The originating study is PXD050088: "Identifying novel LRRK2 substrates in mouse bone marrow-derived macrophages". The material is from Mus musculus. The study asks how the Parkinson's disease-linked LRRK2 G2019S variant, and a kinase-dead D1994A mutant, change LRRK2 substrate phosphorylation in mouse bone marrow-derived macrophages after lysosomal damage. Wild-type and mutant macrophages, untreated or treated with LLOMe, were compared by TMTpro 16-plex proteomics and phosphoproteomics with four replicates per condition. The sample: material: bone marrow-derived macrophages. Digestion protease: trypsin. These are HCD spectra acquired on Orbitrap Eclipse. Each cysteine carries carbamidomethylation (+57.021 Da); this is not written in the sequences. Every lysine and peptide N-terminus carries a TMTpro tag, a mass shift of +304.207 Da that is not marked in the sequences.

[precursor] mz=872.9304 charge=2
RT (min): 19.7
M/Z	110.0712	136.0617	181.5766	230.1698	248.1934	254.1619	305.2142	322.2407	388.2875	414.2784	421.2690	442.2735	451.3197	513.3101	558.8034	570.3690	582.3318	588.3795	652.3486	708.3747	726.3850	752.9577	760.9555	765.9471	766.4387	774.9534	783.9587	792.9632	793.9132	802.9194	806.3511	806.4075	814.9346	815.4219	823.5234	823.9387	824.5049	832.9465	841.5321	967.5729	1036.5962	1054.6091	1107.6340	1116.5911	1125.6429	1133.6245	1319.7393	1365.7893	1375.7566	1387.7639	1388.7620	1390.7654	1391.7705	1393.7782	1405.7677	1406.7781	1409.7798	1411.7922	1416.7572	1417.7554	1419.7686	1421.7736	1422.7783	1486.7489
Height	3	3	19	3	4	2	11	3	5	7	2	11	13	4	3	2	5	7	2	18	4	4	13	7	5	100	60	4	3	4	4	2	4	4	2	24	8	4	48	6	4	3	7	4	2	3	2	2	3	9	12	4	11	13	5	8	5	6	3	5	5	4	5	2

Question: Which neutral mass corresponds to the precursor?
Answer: It comes to 1743.846 Da, via (m/z − 1.00728) × 2.

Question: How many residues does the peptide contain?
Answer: It contains 9 residues.

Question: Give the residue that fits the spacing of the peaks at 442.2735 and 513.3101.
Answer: The two peaks differ by 71.0366; this matches alanine (A), residue mass 71.0371.

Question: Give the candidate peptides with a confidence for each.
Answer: HAS(ph)GS(ph)PRHK
ID confidence: almost certain, 99%

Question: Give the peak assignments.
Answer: [(110.0712, "immonium H"), (305.2142, "tag ion"), (414.2784, "a1+"), (421.2690, "y4++"), (442.2735, "b1+"), (451.3197, "y1+"), (513.3101, "b2+"), (570.3690, "y2-H2O+"), (582.3318, "b3-H3PO4+"), (588.3795, "y2+"), (806.3511, "b5-H3PO4+"), (823.5234, "y4-H2O+"), (823.9387, "prec-H3PO4++"), (824.5049, "y4-NH3+"), (841.5321, "y4+"), (967.5729, "y6-H3PO4+")]